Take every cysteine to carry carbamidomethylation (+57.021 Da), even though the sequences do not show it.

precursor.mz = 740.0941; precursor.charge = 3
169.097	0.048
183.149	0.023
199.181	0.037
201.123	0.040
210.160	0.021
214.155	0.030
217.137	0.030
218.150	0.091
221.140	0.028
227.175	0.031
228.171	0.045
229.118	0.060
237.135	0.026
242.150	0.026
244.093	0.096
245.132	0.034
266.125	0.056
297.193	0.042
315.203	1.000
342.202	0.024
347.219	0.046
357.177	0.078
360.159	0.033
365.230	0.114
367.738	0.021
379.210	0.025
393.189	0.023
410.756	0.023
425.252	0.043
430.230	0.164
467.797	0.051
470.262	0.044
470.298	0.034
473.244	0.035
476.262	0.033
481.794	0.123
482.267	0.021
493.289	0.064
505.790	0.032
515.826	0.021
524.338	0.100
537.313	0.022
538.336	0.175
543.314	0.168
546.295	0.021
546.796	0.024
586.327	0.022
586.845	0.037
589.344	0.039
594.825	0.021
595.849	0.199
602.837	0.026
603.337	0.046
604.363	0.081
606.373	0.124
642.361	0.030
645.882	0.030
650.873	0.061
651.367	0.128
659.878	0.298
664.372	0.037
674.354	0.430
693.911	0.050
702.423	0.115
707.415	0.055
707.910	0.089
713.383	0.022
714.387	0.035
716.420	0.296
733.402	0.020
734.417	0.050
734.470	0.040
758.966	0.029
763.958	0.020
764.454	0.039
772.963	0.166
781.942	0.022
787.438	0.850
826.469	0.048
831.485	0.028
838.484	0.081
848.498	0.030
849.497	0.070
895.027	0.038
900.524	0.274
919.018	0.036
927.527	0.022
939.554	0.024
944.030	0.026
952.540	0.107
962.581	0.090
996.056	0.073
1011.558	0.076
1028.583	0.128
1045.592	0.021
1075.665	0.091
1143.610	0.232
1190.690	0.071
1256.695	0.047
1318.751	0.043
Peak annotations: y3 (315.20), y7 (787.44), y6 (674.35), b11++ (659.88), b12++ (716.42), y8 (900.52), y10 (1143.61), b10++ (595.85), b9++ (538.34), y5 (543.31), b13++ (772.96), y4 (430.23), y9 (1028.58), b11-NH3++ (651.37), b5 (606.37), b8++ (481.79), b3 (365.23), b16++ (952.54), int(DQ) (244.09), b9 (1075.67), y2 (218.15), b8 (962.58), b12-NH3++ (707.91), b14++ (838.48), int(LDQ) (357.18), y9-NH3 (1011.56), y17++ (996.06), b10 (1190.69), b7 (849.50), b4 (493.29), b11-H2O++ (650.87), int(DL) (229.12), int(HQ) (266.13), b12-H2O++ (707.42), prec-NH3+++ (734.42), int(PA) (169.10), y11 (1256.70), b3-H2O (347.22), b2 (228.17), int(LLDQ) (470.26), b7++ (425.25), b11 (1318.75), y3-H2O (297.19), b6 (734.47), y2-NH3 (201.12), b13-NH3++ (764.45), b5-NH3 (589.34), b15++ (895.03), b10-H2O++ (586.85), y17+++ (664.37), int(LL-CO) (199.18), y16-NH3++ (919.02), int(LMLD) (473.24), int(LM) (245.13), int(LKDL) (470.30), int(MLD) (360.16), b4-NH3 (476.26), y9-H2O++ (505.79), int(LL) (227.18), int(QL-CO) (214.16), int(LM-CO) (217.14), b7-H2O (831.49), b16-NH3++ (944.03), int(VH) (237.14), int(QL) (242.15), int(HQL) (379.21), int(DLL) (342.20), y16++ (927.53), y18++ (1045.59), b2-H2O (210.16), b6++ (367.74), b13-H2O++ (763.96)
Best match: KVHQLKDLLDQILMLDPAK
Confidence in the match: 99%
Mods: none
Molecular formula: C100H172N26O28S
Calculated mass: 2217.2555 Da
Mass error: +2.2 ppm
Backbone bonds with an ion: 17 of 18
From protein: Serine/threonine-protein kinase PRP4 homolog (PRP4K, Q13523)
Position in protein: 972-990
Species: Homo sapiens
Observed mass: 2217.260 Da

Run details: The analysed material came from Homo sapiens. Conditions of this sample: strain: HEK293T; material: cells; treatment: MAGED2 R446C bait; genotype: MAGED2 R446C. Digestion of the proteins employed trypsin. Fragmentation was carried out by HCD.